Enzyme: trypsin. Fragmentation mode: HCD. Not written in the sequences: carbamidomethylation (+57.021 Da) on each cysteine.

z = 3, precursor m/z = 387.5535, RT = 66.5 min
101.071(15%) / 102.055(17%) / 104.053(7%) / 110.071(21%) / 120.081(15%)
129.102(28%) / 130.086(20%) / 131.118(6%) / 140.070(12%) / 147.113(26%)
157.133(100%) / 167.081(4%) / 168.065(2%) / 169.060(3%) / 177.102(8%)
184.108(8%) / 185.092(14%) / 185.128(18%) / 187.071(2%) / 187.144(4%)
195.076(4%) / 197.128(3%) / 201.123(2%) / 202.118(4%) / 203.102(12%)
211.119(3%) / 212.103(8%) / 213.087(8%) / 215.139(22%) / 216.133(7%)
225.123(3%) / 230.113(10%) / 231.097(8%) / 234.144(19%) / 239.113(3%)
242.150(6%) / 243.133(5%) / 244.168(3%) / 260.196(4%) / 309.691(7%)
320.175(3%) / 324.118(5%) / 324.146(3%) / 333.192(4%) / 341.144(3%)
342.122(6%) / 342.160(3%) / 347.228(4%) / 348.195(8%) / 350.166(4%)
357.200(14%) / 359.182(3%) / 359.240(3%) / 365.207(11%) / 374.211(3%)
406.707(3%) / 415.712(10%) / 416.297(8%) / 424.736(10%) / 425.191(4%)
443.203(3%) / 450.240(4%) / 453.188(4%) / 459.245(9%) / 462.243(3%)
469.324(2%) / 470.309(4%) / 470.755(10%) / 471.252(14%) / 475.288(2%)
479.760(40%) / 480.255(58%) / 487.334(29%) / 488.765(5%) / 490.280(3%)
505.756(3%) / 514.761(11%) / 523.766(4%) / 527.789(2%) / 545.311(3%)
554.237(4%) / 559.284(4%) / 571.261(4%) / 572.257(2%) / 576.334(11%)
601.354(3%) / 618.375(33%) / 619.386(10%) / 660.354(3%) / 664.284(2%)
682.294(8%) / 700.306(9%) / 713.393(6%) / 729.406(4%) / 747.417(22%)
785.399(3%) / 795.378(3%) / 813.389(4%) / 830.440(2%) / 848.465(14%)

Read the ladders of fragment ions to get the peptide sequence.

The precursor sits at m/z 387.5535 with charge 3+, so the neutral mass is 1159.639 Da.

Reading from the C-terminal end, the y series starts at water plus a proton (19.018):
y1 147.113: +128.095 = K
y2 260.196: +113.083 = L/I
y3 416.297: +156.101 = R
y4 487.334: +71.037 = A
y5 618.375: +131.041 = M
y6 747.417: +129.042 = E
y7 848.465: +101.048 = T
From: last y ion; to: whole peptide (MH+); difference: 312.18 = unidentified residues

Sequence with mass gaps: (312.18 Da)TEMARLK. Read L as L or I.

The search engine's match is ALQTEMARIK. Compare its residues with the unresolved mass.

312.18 = ALQ (calculated 312.180)
Its calculated mass is 1159.638 Da, and the precursor gives 1159.639.

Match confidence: 0.99
Interpreted peaks: immonium Q 101.071, immonium E 102.055, immonium M 104.053, y(1)-H2O+ 129.102, y(1)-NH3+ 130.086, y(1)+ 147.113, a(2)+ 157.133, b(2)+ 185.128, int. QT-CO 202.118, int. TE-CO 203.102, int. QT-H2O 212.103, int. TE-H2O 213.087, int. QT 230.113, int. TE 231.097, int. LQ 242.150, y(4)++ 244.168, y(2)+ 260.196, y(5)++ 309.691, y(6)-H2O++ 365.207, y(6)++ 374.211, y(3)+ 416.297, y(7)++ 424.736, y(4)-H2O+ 469.324, y(4)-NH3+ 470.309, y(8)-H2O++ 479.760, y(8)-NH3++ 480.255, y(4)+ 487.334, y(8)++ 488.765, y(9)++ 545.311, y(5)-NH3+ 601.354, y(5)+ 618.375, y(6)-H2O+ 729.406, y(6)+ 747.417, y(7)+ 848.465